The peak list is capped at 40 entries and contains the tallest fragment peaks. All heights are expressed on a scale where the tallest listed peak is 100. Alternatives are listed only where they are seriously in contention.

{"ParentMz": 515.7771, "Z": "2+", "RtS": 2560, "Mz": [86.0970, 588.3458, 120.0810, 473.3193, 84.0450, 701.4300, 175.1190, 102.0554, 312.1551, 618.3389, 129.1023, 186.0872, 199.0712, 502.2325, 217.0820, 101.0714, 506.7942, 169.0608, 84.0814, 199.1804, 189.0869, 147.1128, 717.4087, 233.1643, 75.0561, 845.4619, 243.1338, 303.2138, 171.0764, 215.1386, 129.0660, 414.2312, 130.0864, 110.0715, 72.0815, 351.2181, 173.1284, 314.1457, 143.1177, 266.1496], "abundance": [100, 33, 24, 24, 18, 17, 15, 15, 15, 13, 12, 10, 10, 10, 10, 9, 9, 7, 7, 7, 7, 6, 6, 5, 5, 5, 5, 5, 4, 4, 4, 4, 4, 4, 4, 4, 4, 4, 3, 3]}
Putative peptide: GQQVGC(cam)LLR
Confidence: 0.99
Theoretical neutral mass: 1029.5389 Da | Matched intensity: 42% | Bonds covered: 4 of 8 | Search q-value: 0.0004 | Measured neutral mass: 1029.540 Da
Identified fragments:
  72.08 imm V
  84.05 imm Q-NH3
  86.10 imm L/I
  101.07 imm Q
  169.06 b2-NH3
  175.12 y1
  186.09 b2
  314.15 b3
  618.34 y5
  717.41 y6
  845.46 y7

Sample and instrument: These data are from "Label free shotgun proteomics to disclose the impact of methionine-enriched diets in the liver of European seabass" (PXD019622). Source organism: Dicentrarchus labrax. Conditions of this sample: material: liver; time: 85 days of feeding. Proteins were subjected to digestion with trypsin. The measurements were made on Q Exactive.